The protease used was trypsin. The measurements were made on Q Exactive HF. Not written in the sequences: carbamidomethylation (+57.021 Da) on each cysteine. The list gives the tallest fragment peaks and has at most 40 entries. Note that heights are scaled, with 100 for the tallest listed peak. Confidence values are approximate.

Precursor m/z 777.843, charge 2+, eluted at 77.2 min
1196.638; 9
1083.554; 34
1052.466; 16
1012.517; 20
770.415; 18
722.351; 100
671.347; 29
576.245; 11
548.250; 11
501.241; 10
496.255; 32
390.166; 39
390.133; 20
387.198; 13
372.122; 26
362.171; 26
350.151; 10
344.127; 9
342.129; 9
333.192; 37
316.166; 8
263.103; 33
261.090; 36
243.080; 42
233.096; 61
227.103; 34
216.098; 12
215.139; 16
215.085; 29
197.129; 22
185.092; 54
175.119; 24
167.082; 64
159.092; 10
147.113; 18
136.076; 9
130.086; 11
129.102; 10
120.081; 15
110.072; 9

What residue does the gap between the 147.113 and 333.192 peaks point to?
The two peaks differ by 186.079; this matches tryptophan (W), residue mass 186.079.

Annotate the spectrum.
129.102: y1-H2O, 130.086: y1-NH3, 136.076: immonium Y, 147.113: y1, 159.092: immonium W, 216.098: int NT, 227.103: int PE, 233.096: a2, 243.080: b2-H2O, 261.090: b2, 316.166: y2-NH3, 333.192: y2, 342.129: int DPE, 350.151: int YW, 372.122: b3-H2O, 390.133: b3, 390.166: int PEY, 496.255: y3, 576.245: int PEYW, 722.351: y5, 1052.466: y8

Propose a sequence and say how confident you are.
EMEINTDPEYWK, very strong, 99%

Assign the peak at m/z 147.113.
The ion y1 accounts for m/z 147.113: the last residue (K), charge 1+.

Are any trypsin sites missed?
Missed cleavages: none.

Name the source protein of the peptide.
Deoxyadenosine/deoxycytidine kinase (dck, A0A0U1MET2), residues 154 to 165; it is shared, with other genes numbering 9.

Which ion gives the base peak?
m/z 722.351 is due to y5, that is, the last 5 residues (PEYWK), charge 1+.